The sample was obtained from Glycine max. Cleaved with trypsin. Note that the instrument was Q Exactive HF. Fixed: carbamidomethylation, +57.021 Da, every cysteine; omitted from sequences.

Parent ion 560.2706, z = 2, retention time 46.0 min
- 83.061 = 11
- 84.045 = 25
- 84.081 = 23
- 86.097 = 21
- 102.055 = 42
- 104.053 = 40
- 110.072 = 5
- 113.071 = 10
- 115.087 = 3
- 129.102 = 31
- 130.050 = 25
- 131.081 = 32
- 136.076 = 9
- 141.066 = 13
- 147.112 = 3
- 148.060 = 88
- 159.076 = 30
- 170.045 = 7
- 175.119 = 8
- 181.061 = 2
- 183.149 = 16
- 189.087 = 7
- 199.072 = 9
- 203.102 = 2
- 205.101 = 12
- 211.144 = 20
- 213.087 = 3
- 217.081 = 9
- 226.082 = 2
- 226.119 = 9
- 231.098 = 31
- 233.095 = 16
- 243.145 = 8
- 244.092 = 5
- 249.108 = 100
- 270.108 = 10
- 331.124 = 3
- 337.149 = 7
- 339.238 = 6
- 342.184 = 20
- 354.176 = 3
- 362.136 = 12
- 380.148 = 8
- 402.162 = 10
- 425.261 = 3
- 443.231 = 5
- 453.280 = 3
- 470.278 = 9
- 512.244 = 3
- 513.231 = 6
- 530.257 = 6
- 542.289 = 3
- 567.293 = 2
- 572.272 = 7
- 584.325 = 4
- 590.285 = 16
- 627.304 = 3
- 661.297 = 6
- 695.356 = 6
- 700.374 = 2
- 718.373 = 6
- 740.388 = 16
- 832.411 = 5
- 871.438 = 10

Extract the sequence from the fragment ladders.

For precursor m/z 560.2706 and charge 2+: neutral mass 1118.527 Da.

y ions, from the C-terminus, starting at water plus a proton (19.018):
y1 148.060: +129.042 = E
y2 249.108: +101.048 = T
y3 380.148: +131.040 = M
y5 590.285: +210.137 = tentatively L/I + P, order unknown
y6 718.373: +128.088 = K
Mass difference, last y ion to MH+: 401.16 = an open gap

b series (read from the N-terminus; start 1.007, a proton):
b2 159.076: +158.069 = tentatively A + S, or G + T, order unknown
b4 402.162: +243.086 = tentatively D + Q, or E + N, or G + W, order unknown
b5 530.257: +128.095 = K
b6 627.304: +97.047 = P
b7 740.388: +113.084 = L/I
b8 871.438: +131.050 = M
(MH+ - H2O) less the final b ion: 230.09 = tentatively E + T, order unknown

Together the steps give [gap 158.069][gap 243.086]KPLMTE, with each open stretch written as its mass. L = Leu or Ile.

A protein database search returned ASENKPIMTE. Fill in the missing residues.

158.069 Da is AS, whose residues add up to 158.069.
243.086 Da is EN, whose residues add up to 243.086.
The peptide's calculated mass is 1118.528 Da.

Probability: 0.99
Assigned peaks:
| m/z | ion |
|---|---|
| 249.108 | y2 |
| 148.060 | y1 |
| 102.055 | E immonium |
| 104.053 | M immonium |
| 131.081 | a2 |
| 231.098 | y2-H2O |
| 159.076 | b2 |
| 84.045 | E-H2O immonium |
| 130.050 | y1-H2O |
| 84.081 | K-NH3 immonium |
| 86.097 | L/I immonium |
| 342.184 | internal-PIM |
| 211.144 | internal-PI |
| 183.149 | internal-PI-CO |
| 740.388 | b7 |
| 233.095 | internal-MT |
| 590.285 | y5 |
| 141.066 | b2-H2O |
| 362.136 | y3-H2O |
| 205.101 | internal-MT-CO |
| 871.438 | b8 |
| 402.162 | b4 |
| 270.108 | b3-H2O |
| 470.278 | internal-KPIM |
| 199.072 | internal-SE-H2O |
| 217.081 | internal-SE |
| 243.145 | internal-NK |
| 380.148 | y3 |
| 189.087 | internal-SE-CO |
| 572.272 | y5-H2O |
| 718.373 | y6 |
| 530.257 | b5 |
| 513.231 | b5-NH3 |
| 339.238 | internal-KPI |
| 443.231 | internal-PIMT |
| 244.092 | internal-EN |
| 453.280 | internal-NKPI |
| 331.124 | internal-SEN |
| 627.304 | b6 |
| 512.244 | b5-H2O |
| 226.082 | internal-EN-H2O |
| 700.374 | y6-H2O |